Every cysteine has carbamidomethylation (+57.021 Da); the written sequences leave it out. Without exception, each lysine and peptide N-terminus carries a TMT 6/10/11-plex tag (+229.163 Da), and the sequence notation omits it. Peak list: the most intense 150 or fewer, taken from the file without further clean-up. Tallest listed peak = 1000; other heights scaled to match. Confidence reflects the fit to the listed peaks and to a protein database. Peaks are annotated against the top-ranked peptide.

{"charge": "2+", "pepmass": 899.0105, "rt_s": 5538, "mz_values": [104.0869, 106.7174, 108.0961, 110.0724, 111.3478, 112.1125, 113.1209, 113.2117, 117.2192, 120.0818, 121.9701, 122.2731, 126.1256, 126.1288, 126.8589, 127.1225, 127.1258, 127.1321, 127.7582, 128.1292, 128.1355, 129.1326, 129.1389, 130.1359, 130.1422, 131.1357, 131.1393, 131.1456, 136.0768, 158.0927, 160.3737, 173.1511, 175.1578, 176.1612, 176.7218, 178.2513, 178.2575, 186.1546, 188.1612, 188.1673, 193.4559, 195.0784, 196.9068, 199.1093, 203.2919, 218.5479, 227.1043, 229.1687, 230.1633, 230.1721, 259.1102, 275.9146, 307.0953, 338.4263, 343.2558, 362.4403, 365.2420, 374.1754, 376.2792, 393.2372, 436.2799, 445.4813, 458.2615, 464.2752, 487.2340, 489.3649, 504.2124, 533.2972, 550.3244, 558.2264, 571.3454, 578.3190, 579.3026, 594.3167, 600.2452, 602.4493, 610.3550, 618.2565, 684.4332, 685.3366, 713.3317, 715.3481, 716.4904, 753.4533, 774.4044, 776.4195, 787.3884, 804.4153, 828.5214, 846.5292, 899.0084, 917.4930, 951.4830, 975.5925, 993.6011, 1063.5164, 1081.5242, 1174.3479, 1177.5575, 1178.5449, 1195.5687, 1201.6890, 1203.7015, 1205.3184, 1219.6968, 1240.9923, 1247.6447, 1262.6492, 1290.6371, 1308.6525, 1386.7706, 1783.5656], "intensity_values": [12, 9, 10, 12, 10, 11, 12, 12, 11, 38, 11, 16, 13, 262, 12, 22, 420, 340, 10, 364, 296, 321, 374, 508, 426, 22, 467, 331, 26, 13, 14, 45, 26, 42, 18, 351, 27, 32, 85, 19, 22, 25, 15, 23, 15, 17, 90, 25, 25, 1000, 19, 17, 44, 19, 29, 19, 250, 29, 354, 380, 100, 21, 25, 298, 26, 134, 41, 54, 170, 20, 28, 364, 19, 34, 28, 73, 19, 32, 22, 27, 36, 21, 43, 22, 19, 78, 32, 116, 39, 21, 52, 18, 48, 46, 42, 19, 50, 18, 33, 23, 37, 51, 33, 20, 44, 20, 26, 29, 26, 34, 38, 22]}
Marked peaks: nothing assigned
Best candidate: no confident match
Measured neutral mass: 1796.006 Da

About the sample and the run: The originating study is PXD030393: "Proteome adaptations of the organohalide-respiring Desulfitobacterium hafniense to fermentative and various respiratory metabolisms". Organism: Desulfitobacterium hafniense DCB-2. Proteins were digested with trypsin. Instrument = Orbitrap Fusion Lumos; fragmentation = HCD.